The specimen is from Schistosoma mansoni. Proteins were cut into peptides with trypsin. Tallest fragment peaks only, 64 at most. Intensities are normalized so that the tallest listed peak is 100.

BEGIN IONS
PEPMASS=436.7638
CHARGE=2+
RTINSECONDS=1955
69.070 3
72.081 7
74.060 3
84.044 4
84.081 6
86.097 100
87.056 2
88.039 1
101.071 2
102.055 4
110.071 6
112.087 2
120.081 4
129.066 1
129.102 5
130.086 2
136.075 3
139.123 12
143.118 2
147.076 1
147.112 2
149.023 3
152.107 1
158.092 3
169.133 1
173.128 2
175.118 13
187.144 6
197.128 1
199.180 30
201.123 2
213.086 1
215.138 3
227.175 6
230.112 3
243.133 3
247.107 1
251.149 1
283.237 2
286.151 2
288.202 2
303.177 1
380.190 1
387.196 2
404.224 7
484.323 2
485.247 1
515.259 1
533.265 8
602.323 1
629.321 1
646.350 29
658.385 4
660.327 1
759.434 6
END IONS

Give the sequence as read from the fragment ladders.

The precursor ion at m/z 436.7638 carries charge 2+, so its neutral mass is 871.513 Da.

The y ions, taken from the C-terminus, build up from water plus a proton (19.018):
y1 175.118: +156.100 = R
y2 303.177: +128.059 = Q
y3 404.224: +101.047 = T
y4 533.265: +129.041 = E
y5 646.350: +113.085 = L/I
y6 759.434: +113.084 = L/I
Remainder from the last y ion to MH+: 113.09 = L/I

Spectrum assigned to IILETQR (calc. 871.513 Da). Telling L from I takes more than these masses.

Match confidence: very strong
Marked peaks:
  74.06 imm. T
  84.04 imm. E-H2O
  86.10 imm. L/I
  101.07 imm. Q
  102.06 imm. E
  112.09 imm. R-NH3
  158.09 y1-NH3
  175.12 y1
  199.18 a2
  215.14 internal LE-CO
  227.18 b2
  230.11 internal TQ
  243.13 internal LE
  286.15 y2-NH3
  303.18 y2
  387.20 y3-NH3
  404.22 y3
  515.26 y4-H2O
  533.27 y4
  629.32 y5-NH3
  646.35 y5
  759.43 y6